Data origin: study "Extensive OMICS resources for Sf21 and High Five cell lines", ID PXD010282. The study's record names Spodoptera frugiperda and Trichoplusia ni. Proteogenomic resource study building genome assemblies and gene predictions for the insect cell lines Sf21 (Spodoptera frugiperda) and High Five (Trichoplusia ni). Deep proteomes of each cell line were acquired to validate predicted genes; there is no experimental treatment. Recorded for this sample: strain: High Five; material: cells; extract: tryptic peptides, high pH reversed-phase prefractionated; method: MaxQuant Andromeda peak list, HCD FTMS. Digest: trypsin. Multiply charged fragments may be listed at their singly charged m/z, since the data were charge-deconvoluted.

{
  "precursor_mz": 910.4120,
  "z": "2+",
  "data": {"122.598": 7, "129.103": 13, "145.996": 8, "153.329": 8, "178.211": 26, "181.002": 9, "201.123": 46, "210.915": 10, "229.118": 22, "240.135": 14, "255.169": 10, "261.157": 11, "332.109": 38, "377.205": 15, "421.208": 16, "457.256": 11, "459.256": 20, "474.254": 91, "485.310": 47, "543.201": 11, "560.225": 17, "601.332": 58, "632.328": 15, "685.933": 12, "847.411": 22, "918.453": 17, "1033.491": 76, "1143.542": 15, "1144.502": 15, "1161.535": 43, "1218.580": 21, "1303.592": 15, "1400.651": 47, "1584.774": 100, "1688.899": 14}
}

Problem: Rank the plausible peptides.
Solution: {"DLTDDVQDATNGTPTEK": "confident"}

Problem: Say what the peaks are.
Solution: y1-H2O at 129.10; a2 at 201.12; b2 at 229.12; int TDD at 332.11; y3 at 377.21; y4 at 474.25; b5 at 560.23; y6 at 632.33; y8 at 847.41; y9 at 918.45; y10 at 1033.49; y11-H2O at 1143.54; y11-NH3 at 1144.50; y11 at 1161.54

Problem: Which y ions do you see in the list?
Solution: y3, y4, y6, y8, y9, y10 and y11.

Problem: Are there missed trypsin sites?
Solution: No.

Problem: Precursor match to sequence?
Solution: m/z calculated: 910.4132. Resulting error: -1.4 ppm.